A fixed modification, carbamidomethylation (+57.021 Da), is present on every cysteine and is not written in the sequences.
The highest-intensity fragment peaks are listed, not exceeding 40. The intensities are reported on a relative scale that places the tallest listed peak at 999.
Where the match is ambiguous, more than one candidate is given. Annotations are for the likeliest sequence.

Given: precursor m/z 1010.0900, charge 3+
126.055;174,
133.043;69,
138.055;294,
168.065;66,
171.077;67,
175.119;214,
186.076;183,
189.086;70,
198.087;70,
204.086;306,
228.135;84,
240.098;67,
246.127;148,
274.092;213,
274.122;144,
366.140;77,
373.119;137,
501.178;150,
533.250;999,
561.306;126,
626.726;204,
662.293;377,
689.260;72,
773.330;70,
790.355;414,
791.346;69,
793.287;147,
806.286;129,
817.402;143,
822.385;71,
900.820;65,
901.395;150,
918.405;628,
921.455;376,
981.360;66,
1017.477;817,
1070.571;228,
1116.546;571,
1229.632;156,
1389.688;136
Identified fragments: y1 (175.119); y4 (533.250); y5 (662.293); y6 (790.355); y7 (918.405); y8 (1017.477); y9 (1116.546); y10 (1229.632); b2 (189.086); b6 (689.260); b8 (981.360); y6-NH3 (773.330); b2-H2O (171.077); VQ internal (228.135); CI-CO internal (246.127); CI internal (274.122); PCD internal (373.119); PCDQ internal (501.178); PCDQYE internal (793.287); C(cam) immonium (133.043)
Best hit: TSPCDQYECQNGAQCIVVQQEPTCR 99%
PTMs: only the fixed ones | Calculated mass: 3027.2579 Da | Error: -3.2 ppm | Intensity explained: 63% | Taxon: Homo sapiens | Order taken from the database: T1-S2, P3-Q6, Y7-E8, C9-C15, P22-C24

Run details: The sample was prepared from Homo sapiens. Sample details: material: urine; clinical group: healthy; extract: protein fraction (ultrafiltration retentate, digested); fraction: fraction 3-5; method: LC-MS/MS, Q Exactive. The spectra were recorded with HCD fragmentation.